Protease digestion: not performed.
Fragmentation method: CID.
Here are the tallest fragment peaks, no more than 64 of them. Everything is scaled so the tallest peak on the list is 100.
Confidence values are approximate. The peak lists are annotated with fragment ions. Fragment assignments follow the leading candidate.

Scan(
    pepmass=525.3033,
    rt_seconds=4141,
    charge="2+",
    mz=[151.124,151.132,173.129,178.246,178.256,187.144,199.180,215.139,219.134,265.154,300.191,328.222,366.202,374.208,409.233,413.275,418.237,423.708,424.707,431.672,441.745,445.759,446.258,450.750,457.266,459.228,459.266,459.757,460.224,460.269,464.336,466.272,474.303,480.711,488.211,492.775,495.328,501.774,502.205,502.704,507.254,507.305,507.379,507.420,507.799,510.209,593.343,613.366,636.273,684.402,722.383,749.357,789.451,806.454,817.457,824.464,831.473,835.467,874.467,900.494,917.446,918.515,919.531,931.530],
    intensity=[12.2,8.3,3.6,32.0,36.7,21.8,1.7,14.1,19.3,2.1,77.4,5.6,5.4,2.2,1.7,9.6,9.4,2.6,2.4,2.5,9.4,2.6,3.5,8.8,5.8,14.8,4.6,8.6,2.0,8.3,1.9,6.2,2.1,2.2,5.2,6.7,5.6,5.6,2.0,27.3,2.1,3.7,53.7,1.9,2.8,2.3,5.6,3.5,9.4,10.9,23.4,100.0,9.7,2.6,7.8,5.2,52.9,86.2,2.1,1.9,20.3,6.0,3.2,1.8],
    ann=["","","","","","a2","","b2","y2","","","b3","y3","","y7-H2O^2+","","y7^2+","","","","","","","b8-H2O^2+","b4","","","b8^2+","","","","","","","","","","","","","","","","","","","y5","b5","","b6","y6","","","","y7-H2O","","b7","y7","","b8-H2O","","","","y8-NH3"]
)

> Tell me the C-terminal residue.
Leucine or isoleucine, written L/I.

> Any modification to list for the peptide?
No modifications to list.

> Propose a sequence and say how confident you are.
- TLLERAFSL (99%)

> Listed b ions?
b2, b3, b4, b5, b6, b7 and b8.

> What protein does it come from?
Tetratricopeptide repeat protein 21B (TTC21B, Q7Z4L5), residues 311 to 319.

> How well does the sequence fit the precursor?
The error is +0.3 ppm relative to the theoretical m/z of 525.3031.

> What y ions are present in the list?
y2, y3, y5, y6 and y7.